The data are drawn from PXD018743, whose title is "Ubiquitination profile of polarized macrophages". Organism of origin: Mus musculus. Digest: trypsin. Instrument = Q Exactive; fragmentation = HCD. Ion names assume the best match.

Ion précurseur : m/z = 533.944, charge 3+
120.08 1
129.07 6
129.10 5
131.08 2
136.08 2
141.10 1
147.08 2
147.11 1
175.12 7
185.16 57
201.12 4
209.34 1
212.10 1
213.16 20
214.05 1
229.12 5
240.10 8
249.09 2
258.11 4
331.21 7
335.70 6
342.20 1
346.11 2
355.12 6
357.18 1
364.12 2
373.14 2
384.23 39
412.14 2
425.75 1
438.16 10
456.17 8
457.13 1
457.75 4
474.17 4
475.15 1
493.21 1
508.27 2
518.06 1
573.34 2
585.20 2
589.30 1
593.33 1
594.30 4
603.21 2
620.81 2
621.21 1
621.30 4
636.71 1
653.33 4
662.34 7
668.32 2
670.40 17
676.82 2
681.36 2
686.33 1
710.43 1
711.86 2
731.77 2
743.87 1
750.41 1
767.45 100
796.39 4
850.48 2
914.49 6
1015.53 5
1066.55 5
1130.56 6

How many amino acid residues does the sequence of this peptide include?
It has 13 residues.

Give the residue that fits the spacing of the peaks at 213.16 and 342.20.
A gap of 129.04 fits glutamate (E), residue mass 129.04.

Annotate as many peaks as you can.
175.12 (y1), 331.21 (y3), 573.34 (y4), 670.40 (y5), 335.70 (y5 2+), 767.45 (y6), 384.23 (y6 2+), 914.49 (y7), 457.75 (y7 2+), 1015.53 (y8), 508.27 (y8 2+), 1130.56 (y9), 743.87 (y12 2+), 213.16 (b2), 342.20 (b3), 686.33 (b6), 750.41 (y6-NH3), 425.75 (y7-CH4SO 2+), 620.81 (y10-H2O 2+), 621.30 (y10-NH3 2+), 711.86 (y12-CH4SO 2+), 668.32 (b6-H2O), 185.16 (a2), 201.12 (int(VE-CO)), 229.12 (int(VE)), 240.10 (int(EQ-H2O)), 249.09 (int(TM(+15.99))), 258.11 (int(EQ)), 346.11 (int(DTM(+15.99)-H2O)), 355.12 (int(EQD-H2O)), 357.18 (int(VEQ)), 364.12 (int(DTM(+15.99))), 373.14 (int(EQD))

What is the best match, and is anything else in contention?
IVEQDTM(+15.99)PPK(+114.04)GVR
Confidence: firm, 99%

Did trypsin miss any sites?
No site was missed.